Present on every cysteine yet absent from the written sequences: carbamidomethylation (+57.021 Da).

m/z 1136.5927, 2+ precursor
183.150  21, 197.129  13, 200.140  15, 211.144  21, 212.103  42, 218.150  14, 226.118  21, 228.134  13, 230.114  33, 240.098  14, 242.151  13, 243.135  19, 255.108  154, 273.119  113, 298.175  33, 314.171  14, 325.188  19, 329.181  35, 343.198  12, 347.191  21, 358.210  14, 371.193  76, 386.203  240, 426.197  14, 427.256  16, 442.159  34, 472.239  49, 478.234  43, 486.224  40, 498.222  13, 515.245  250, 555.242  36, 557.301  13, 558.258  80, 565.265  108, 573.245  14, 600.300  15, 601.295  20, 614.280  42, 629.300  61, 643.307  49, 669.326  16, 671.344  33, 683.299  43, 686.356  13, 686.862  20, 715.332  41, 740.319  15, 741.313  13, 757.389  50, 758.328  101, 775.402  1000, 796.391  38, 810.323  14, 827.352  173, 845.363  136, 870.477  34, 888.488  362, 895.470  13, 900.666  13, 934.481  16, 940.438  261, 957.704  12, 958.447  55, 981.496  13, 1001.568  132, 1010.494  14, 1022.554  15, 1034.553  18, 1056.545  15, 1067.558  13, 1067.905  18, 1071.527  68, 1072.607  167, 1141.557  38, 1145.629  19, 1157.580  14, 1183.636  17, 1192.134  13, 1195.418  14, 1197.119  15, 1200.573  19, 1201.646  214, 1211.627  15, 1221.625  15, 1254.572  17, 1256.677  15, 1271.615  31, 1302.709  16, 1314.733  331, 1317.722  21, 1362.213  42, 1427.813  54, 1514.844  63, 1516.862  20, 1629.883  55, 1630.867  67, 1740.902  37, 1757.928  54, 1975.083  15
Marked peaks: 218.150 = y2 | 347.191 = y3 | 478.234 = y4 | 565.265 = y5 | 775.402 = y7 | 888.488 = y8 | 1001.568 = y9 | 1072.607 = y10 | 1201.646 = y11 | 1314.733 = y12 | 1427.813 = y13 | 1514.844 = y14 | 1629.883 = y15 | 1757.928 = y16 | 273.119 = b2 | 386.203 = b3 | 515.245 = b4 | 643.307 = b5 | 758.328 = b6 | 845.363 = b7 | 958.447 = b8 | 1071.527 = b9 | 1200.573 = b10 | 1271.615 = b11 | 200.140 = y2-H2O | 329.181 = y3-H2O | 757.389 = y7-H2O | 870.477 = y8-H2O | 1183.636 = y11-H2O | 1740.902 = y16-NH3 | 255.108 = b2-H2O | 498.222 = b4-NH3 | 740.319 = b6-H2O | 741.313 = b6-NH3 | 827.352 = b7-H2O | 940.438 = b8-H2O | 1254.572 = b11-NH3 | 358.210 = a3 | 183.150 = LP-CO internal | 211.144 = LP internal | 242.151 = QL internal | 243.135 = LE internal | 298.175 = PLS internal | 314.171 = IEA internal | 371.193 = QLE internal | 427.256 = IIEA internal | 558.258 = PLSME internal | 629.300 = PLSMEA internal
Peptide call: (carb)-TQLEQDSIIEALLPLSMEAK 99%
Theoretical neutral mass: 2271.1668 Da
Precursor mass error: +1.8 ppm
Matched intensity: 81%
Bond coverage: 16 of 19
Protein's organism: Homo sapiens
Observed mass: 2271.171 Da
Order taken from the database: T1-Q2, P14-L15, A19-K20

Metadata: Origin (species): Homo sapiens. Digestion: trypsin. Fragmentation mode: HCD.